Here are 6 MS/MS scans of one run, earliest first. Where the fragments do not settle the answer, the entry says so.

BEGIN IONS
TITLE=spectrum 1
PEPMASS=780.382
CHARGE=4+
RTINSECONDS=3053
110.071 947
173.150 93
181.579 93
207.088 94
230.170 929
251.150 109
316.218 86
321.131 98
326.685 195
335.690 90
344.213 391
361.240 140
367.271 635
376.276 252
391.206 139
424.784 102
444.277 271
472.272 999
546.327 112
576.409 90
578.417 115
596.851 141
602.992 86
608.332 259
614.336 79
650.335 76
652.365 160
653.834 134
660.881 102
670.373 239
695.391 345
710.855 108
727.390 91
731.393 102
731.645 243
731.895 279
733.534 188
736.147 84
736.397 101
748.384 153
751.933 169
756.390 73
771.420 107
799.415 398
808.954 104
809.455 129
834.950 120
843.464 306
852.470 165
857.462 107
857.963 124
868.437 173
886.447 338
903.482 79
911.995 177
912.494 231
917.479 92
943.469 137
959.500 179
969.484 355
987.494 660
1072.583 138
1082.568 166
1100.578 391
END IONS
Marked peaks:
110.071 Imm-H
230.170 whole tag
251.150 internal-LH
316.218 a1
344.213 b1
367.271 y2++
376.276 y1
424.784 y3++
444.277 a2
472.272 b2
546.327 y5++
596.851 y6++
652.365 b4-H2O
653.834 b10-H3PO4++
660.881 y7++
670.373 b4
695.391 y8-H3PO4++
710.855 b11-H3PO4++
733.534 y2
751.933 y9-H3PO4++
771.420 a5
799.415 b5
808.954 y10-H3PO4++
809.455 y10-H3PO4++ isotope
868.437 b6-H2O
886.447 b6
959.500 a7
969.484 b7-H2O
987.494 b7
1072.583 a8
1082.568 b8-H2O
1100.578 b8
Best match: [TMT6plex]-NQPTESTLHS[Phospho]NLS[Phospho]QTNEDK[TMT6plex]K[TMT6plex]
Match probability: 95%
Observed mass: 3117.499 Da

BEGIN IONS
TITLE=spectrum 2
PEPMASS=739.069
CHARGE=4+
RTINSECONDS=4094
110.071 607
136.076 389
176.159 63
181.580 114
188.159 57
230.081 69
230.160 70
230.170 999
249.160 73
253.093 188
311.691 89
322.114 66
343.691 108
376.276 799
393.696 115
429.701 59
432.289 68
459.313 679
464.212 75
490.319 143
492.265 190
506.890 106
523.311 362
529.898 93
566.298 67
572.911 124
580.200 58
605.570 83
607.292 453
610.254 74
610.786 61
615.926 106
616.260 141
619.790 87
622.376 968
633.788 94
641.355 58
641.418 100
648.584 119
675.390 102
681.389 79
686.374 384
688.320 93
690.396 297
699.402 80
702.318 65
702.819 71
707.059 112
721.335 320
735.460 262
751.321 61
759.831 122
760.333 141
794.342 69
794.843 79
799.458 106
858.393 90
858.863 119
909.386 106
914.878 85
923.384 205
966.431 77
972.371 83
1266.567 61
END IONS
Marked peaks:
110.071 Imm-H
136.076 Imm-Y
230.170 whole tag
311.691 y3-CH4SO++
343.691 y3++
376.276 y1
429.701 b5++
459.313 y2-CH4SO
464.212 b6-H3PO4++
492.265 b2
523.311 y2
607.292 b3
622.376 y3-CH4SO
633.788 b9-H3PO4++
686.374 y3
702.318 b10-H3PO4++
702.819 b10-H3PO4++ isotope
721.335 b4
735.460 y4-CH4SO
759.831 b11-H3PO4++
760.333 b11-H3PO4++ isotope
799.458 y4
858.393 b5
972.371 b14-H3PO4++
1266.567 b9-H3PO4
Best match: [TMT6plex]-FDDNHS[Phospho]TTHHDS[Phospho]EEIIYM[Oxidation]K[TMT6plex]
Match probability: 85%
Other candidates: [TMT6plex]-FDDNHST[Phospho]THHDS[Phospho]EEIIYM[Oxidation]K[TMT6plex] (5%); [TMT6plex]-FDDNHSTT[Phospho]HHDS[Phospho]EEIIYM[Oxidation]K[TMT6plex] (5%)
The fragments leave the site open.
Observed mass: 2952.247 Da

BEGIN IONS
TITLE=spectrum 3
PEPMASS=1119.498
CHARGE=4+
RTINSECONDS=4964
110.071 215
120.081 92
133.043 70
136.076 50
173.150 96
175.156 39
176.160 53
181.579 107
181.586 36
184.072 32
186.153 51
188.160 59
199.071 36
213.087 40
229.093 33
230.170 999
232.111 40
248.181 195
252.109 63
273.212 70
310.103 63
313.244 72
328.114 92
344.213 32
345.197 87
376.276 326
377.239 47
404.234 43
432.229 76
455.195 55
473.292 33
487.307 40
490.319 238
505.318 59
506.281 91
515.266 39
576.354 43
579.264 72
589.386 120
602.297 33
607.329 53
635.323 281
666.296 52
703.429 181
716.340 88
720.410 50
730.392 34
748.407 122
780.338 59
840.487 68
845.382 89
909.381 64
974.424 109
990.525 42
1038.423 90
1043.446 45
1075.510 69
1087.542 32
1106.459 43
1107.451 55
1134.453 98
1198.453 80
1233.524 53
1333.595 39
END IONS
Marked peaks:
110.071 Imm-H
120.081 Imm-F
133.043 Imm-C(cam)
136.076 Imm-Y
230.170 whole tag
345.197 b1
376.276 y1
404.234 a2
432.229 b2
473.292 y2-NH3
490.319 y2
515.266 b3-CH4SO
579.264 b3
589.386 y3
602.297 b4-CH4SO
666.296 b4
703.429 y4
716.340 b5-CH4SO
780.338 b5
840.487 y5
845.382 b6-CH4SO
909.381 b6
974.424 b7-CH4SO
1038.423 b7
1134.453 b8-CH4SO
1198.453 b8
1233.524 b9-CH4SO
Best match: [TMT6plex]-DSM[Oxidation]SNEEC[Carbamidomethyl]VVFINNS[Phospho]DDEK[TMT6plex]YEDTNNMHNVNK[TMT6plex]
Match probability: 45%
Other candidates: [TMT6plex]-DSM[Oxidation]SNEEC[Carbamidomethyl]VVFINNSDDEK[TMT6plex]YEDT[Phospho]NNMHNVNK[TMT6plex] (30%); [TMT6plex]-DSM[Oxidation]SNEEC[Carbamidomethyl]VVFINNSDDEK[TMT6plex]Y[Phospho]EDTNNMHNVNK[TMT6plex] (15%)
The fragments leave the site open.
Observed mass: 4473.963 Da

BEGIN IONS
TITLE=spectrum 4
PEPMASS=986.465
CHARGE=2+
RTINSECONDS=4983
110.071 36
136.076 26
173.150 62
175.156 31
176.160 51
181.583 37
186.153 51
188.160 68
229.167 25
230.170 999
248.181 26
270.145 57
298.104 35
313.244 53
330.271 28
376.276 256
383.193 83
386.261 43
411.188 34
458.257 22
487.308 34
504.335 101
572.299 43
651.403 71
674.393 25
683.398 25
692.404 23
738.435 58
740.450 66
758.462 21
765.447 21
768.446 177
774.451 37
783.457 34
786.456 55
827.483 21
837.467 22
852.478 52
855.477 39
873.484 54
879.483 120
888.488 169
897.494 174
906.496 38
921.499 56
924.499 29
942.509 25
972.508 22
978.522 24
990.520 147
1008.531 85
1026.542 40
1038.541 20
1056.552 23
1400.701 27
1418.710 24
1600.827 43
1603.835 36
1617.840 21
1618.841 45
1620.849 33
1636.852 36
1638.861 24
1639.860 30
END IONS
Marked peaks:
230.170 whole tag
298.104 b3-H3PO4
376.276 y1
411.188 b4-H3PO4
487.308 y2-NH3
504.335 y2
651.403 y3
683.398 y8-H3PO4++
738.435 y4
768.446 b5-H3PO4
852.478 y5
855.477 b6-H3PO4
921.499 y6-H3PO4
1008.531 y7-H3PO4
Best match: [Acetyl]-ADS[Phospho]IK[TMT6plex]SS[Phospho]NSFQK[TMT6plex]
Match probability: 90%
Other candidates: [Acetyl]-ADS[Phospho]IK[TMT6plex]SSNS[Phospho]FQK[TMT6plex] (10%)
The fragments leave the site open.
Observed mass: 1970.915 Da

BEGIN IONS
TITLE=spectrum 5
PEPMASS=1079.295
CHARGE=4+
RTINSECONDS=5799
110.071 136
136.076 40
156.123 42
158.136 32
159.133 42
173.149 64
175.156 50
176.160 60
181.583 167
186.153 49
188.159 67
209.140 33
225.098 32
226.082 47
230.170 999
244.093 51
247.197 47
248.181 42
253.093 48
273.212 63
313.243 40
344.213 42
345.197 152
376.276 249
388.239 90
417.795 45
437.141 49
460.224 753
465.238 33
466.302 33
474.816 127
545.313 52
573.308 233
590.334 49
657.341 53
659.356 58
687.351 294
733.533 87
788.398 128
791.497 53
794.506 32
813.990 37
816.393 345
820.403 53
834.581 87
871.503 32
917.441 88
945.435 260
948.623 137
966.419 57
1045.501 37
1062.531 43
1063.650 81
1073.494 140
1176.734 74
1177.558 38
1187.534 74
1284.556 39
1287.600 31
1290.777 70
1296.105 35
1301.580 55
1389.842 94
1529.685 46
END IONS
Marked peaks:
110.071 Imm-H
136.076 Imm-Y
225.098 internal-DH-CO
226.082 internal-NE-H2O
230.170 whole tag
244.093 internal-NE
253.093 internal-DH
345.197 b1
376.276 y1
417.795 y3++
460.224 b2
466.302 y4-NH3++
474.816 y4++
545.313 a3
573.308 b3
659.356 a4
687.351 b4
733.533 y2
788.398 a5
816.393 b5
834.581 y3
917.441 a6
945.435 b6
948.623 y4
1045.501 a7
1063.650 y5
1073.494 b7
1176.734 y6
1187.534 b8
1284.556 b9-NH3
1290.777 y7
1296.105 b18-H3PO4++
1301.580 b9
1389.842 y8
1529.685 b11
Best match: [TMT6plex]-DDINEEQNNIDEIYK[TMT6plex]S[Phospho]DDHVVNLDNTK[TMT6plex]K[TMT6plex]
Match probability: 90%
Other candidates: [TMT6plex]-DDINEEQNNIDEIY[Phospho]K[TMT6plex]SDDHVVNLDNTK[TMT6plex]K[TMT6plex] (5%)
The fragments leave the site open.
Observed mass: 4313.151 Da

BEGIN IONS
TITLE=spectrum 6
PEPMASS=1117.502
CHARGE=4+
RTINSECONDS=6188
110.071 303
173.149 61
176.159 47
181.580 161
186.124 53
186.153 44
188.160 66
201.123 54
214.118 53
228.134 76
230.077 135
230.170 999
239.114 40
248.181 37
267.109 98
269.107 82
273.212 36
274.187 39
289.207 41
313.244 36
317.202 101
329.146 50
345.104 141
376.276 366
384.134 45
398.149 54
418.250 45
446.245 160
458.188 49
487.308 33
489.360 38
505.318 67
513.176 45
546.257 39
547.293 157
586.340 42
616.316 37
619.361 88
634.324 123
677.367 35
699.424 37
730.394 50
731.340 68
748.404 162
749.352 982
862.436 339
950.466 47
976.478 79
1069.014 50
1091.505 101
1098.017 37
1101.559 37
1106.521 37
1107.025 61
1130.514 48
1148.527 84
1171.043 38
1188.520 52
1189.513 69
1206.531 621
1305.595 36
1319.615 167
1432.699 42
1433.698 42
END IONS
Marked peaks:
110.071 Imm-H
186.124 internal-NV-CO
214.118 internal-NV
228.134 internal-IN
230.077 internal-ND
230.170 whole tag
239.114 internal-HE-CO
267.109 internal-HE
269.107 internal-MH
289.207 a1
317.202 b1
329.146 internal-NVD
345.104 internal-NDD
376.276 y1
384.134 internal-DMH
398.149 internal-MHE
418.250 a2
446.245 b2
458.188 internal-DIND
487.308 y2-H2O
505.318 y2
513.176 internal-DMHE
547.293 b3
616.316 b4-H2O
619.361 y3
634.324 b4
730.394 y4-H2O
731.340 b5-H2O
748.404 y4
749.352 b5
862.436 b6
950.466 y6
976.478 b7
1091.505 b8
1106.521 y15-H3PO4++
1107.025 y15-H3PO4++ isotope
1148.527 y8-H3PO4
1171.043 y16-H3PO4++
1188.520 b9-H2O
1189.513 b9-NH3
1206.531 b9
1319.615 b10
1432.699 b11
1433.698 b11 isotope
Best match: [TMT6plex]-SETSDINDDLINVDMHEFSNNEK[TMT6plex]DES[Phospho]SDENEK[TMT6plex]
Match probability: 75%
Other candidates: [TMT6plex]-SETSDINDDLINVDMHEFS[Phospho]NNEK[TMT6plex]DESSDENEK[TMT6plex] (20%)
The fragments leave the site open.
Observed mass: 4465.979 Da

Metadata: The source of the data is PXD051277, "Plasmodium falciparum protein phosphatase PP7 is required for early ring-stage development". Sample origin: Plasmodium falciparum 3D7. Saponin-lysed schizont pellets, urea lysis, LysC/trypsin digestion, TMT10plex labelling and pooling, SMOAC (TiO2 then Fe-NTA) phosphopeptide enrichment, basic reversed-phase fractionation; Orbitrap Eclipse with HCD MS2 or SPS-MS3 acquisition. Experimental condition: strain: 3D7 DiCre PP7-HA:loxP; material: schizonts (saponin-lysed parasite pellet); medium: RPMI 1640 with Albumax II in human erythrocytes; extract: SMOAC phosphopeptide enrichment, basic reversed-phase fractionation; tmt channels: vehicle (DMSO) vs rapamycin-induced PP7 disruption, 5 each; fraction: fraction 4. The peptides result from digestion with trypsin. MS/MS on Orbitrap Eclipse, fragmentation by HCD.